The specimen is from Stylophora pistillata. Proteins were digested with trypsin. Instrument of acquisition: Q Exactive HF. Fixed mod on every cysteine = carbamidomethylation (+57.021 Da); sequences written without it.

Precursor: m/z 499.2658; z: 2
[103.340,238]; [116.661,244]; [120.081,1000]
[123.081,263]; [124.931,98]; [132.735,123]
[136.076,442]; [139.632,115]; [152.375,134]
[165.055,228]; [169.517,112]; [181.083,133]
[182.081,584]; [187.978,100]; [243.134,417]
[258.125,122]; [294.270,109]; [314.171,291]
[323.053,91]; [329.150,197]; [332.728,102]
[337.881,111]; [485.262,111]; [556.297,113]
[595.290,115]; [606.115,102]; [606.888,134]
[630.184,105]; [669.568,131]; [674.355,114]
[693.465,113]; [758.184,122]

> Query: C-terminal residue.
Tyrosine, written Y.

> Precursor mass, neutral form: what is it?
M = (m/z − 1.00728) × 2 = 996.517 Da.

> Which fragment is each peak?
{"182.081": "y1 +Y", "329.150": "y2 +F", "243.134": "b2 +EI", "485.262": "b4 +IE", "556.297": "b5 +A", "314.171": "int. IEA", "120.081": "imm. F", "136.076": "imm. Y"}

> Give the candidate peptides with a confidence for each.
EIIEAIFY
Assignment confidence: firm, 98%

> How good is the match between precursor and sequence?
Theoretical m/z = 499.2657, thus error = +0.2 ppm.

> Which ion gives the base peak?
The ion imm. F gives the peak at m/z 120.081; it corresponds to the immonium ion of phenylalanine.